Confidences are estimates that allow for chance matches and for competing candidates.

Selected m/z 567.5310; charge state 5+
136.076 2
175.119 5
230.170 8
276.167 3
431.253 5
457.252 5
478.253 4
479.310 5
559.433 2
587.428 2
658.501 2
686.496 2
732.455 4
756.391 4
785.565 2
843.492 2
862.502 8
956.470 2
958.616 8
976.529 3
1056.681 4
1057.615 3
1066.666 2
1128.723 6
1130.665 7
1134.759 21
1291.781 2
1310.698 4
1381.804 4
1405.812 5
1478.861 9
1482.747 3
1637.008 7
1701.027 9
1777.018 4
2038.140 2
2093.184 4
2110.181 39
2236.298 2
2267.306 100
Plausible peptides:
1. [TMT6plex]-TM[Oxidation]PPTK[TMT6plex]PQPPARPPPPVLPANR (90%)
PTMs: a TMT 6/10/11-plex tag on the N-terminus, oxidation on M2 and a TMT 6/10/11-plex tag on K6
Elemental formula: C123[13C]8H215N33[15N]2O32S
Matched intensity: 16%
Backbone bonds with an ion: 7 of 21
Protein match: Programmed cell death 6-interacting protein (PDCD6IP, Q8WUM4)
Species: Homo sapiens
Observed mass: 2832.619 Da
Residues the ladder does not order: T1-M2, P3-K6, P7-Q8, P10-R12, P13-L18, P19-N21
Fragment annotation:
y1 175.119
y4 457.252
y10 1057.615
y13 1381.804
y14 1478.861
b2 478.253
b6 1130.665
b12 1777.018
b6-CH4SO 1066.666
b8-CH4SO 1291.781
tag ion 230.170

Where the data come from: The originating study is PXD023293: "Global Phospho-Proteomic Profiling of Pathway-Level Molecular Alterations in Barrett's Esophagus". Organism of origin: Homo sapiens. Experimental condition: material: esophageal biopsy; multiplexed: Barrett's esophagus, paired adjacent normal and non-Barrett's control biopsies. Proteolysis: trypsin. The peptides were measured on Q Exactive HF-X. Multiply charged fragments may be listed at their singly charged m/z, since the data were charge-deconvoluted.